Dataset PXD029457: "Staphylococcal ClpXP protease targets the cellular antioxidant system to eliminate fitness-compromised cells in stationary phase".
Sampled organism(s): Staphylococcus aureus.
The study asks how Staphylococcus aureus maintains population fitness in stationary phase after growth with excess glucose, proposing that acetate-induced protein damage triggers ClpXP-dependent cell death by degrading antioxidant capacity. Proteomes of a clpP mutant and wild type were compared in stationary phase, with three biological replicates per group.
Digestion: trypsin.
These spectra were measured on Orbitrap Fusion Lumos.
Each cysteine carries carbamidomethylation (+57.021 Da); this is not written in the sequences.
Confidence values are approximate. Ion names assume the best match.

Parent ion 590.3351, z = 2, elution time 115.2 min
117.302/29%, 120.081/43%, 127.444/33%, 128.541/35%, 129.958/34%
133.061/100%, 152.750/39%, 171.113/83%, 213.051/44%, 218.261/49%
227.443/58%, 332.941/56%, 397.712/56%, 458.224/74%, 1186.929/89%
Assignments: 133.06 = y1, 171.11 = b2, 458.22 = y4
Suggested sequence: GLVPIIEPEVN - moderate
Neutral mass: 1178.656 Da